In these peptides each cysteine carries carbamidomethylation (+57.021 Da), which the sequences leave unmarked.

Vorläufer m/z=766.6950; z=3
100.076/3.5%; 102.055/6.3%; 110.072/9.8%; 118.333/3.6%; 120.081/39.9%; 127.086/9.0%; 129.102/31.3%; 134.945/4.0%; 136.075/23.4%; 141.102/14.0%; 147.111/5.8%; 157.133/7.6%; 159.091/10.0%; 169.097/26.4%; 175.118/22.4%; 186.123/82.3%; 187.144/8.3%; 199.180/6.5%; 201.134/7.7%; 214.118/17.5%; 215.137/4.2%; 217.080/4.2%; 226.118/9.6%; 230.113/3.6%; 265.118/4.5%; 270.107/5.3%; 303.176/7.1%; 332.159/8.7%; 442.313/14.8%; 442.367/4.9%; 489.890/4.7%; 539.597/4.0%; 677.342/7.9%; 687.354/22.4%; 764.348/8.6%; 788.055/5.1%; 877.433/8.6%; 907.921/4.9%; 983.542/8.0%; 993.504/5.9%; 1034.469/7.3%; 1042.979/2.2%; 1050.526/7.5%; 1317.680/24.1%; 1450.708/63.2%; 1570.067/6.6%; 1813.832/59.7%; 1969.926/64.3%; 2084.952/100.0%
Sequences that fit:
#1 NVDGVFTDERDYSIPQTWR (prob. 90%)
Mods: none; Monoisotopic mass: 2297.0713 Da; Matched intensity: 66%; Source protein: phosphoserine phosphatase (HMPREF9195_00677, A0AA87TGY7); Precursor neutral mass: 2297.063 Da; Order not shown by the fragments: N1-V2, G4-V5, F6-D8, E9-D11, Y12-I14, P15-W18
Peaks accounted for:
imm. E: 102.055
imm. F: 120.081
imm. Y: 136.075
imm. W: 159.091
y1: 175.118
a2: 186.123
b2: 214.118
internal TD: 217.080
internal PQ: 226.118
internal QT: 230.113
y5: 687.354
y17-NH3^2+: 1034.469
y17^2+: 1042.979
y8: 1050.526
y11: 1450.708
y14: 1813.832
y16: 1969.926
y17: 2084.952

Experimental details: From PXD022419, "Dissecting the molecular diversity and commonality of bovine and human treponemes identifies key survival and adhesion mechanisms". Experimental condition: material: cell pellet. The proteins underwent trypsin digestion. The instrument used was Q Exactive.